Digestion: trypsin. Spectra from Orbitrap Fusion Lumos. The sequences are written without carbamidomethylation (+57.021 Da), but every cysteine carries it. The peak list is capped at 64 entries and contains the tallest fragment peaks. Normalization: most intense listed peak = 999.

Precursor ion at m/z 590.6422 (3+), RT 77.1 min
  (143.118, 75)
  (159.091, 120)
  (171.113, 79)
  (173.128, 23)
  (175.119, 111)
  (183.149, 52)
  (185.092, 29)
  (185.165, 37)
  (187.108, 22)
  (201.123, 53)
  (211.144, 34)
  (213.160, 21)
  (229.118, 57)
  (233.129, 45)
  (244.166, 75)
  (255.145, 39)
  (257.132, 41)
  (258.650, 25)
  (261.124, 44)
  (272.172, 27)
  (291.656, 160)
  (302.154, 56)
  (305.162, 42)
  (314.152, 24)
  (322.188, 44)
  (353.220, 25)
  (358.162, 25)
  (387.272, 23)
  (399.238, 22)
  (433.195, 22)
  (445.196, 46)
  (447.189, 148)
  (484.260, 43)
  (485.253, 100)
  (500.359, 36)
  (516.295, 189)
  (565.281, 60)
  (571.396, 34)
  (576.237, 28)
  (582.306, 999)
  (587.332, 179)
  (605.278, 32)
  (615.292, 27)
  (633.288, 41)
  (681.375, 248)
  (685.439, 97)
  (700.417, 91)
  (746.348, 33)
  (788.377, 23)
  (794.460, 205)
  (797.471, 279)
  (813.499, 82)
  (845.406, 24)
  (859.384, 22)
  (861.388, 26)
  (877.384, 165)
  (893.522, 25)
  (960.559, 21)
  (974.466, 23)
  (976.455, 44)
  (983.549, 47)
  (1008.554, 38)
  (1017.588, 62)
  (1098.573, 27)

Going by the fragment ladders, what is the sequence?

With a charge of 3+, the precursor at m/z 590.6422 amounts to 1768.905 Da as a neutral molecule.

y ions read from the C-terminal end; the starting point is water plus a proton (19.018):
y1 175.119: +156.101 = R
y2 322.188: +147.069 = F
y3 485.253: +163.065 = Y
y4 582.306: +97.053 = P
y5 681.375: +99.069 = V
y6 794.460: +113.085 = L/I
y7 893.522: +99.062 = V
y8 1008.554: +115.032 = D
Interval from the last y ion to the full peptide (MH+): 761.36 = an open gap

Stepping through the b ions from the N-terminus, beginning from a proton (1.007):
b2 171.113: +170.106 = a mass that would fit A + V, or G + L/I
b3 302.154: +131.041 = M
b4 433.195: +131.041 = M
b ion 877.384: +444.189 = an open gap
b ion 976.455: +99.071 = V

b 433.195 plus y 1008.554 differs from the neutral mass plus two protons by 329.17 = an open gap

The steps fix {170.106}MM{329.17}DVLVPYFR, where a mass stands for residues that they leave open. L is written for L/I.

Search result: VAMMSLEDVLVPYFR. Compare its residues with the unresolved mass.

170.106: VA, 170.106 by calculation
329.17: SLE, 329.159 by calculation
Total: 1768.889 Da calculated, 1768.905 Da from the precursor.

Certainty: 90%
Fragment matches: 143.12 -> a2+, 171.11 -> b2+, 173.13 -> internal-SL-CO, 175.12 -> y1+, 185.17 -> internal-VL-CO, 201.12 -> internal-SL, 213.16 -> internal-VL, 233.13 -> internal-PY-CO, 261.12 -> internal-PY, 291.66 -> y4++, 302.15 -> b3+, 305.16 -> y2-NH3+, 322.19 -> y2+, 358.16 -> internal-LED, 433.20 -> b4+, 445.20 -> internal-SLED, 485.25 -> y3+, 565.28 -> y4-NH3+, 582.31 -> y4+, 615.29 -> b6-H2O+, 681.38 -> y5+, 794.46 -> y6+, 877.38 -> b8+, 893.52 -> y7+, 976.46 -> b9+, 1008.55 -> y8+
Looks chimeric with: IDIPSFDWPIAPFPR [z=3] - 229.12 -> b2+, 272.17 -> y2+, 516.30 -> y4+, 587.33 -> y5+, 700.42 -> y6+, 797.47 -> y7+, 974.47 -> b8+, 983.55 -> y8+, 1098.57 -> y9+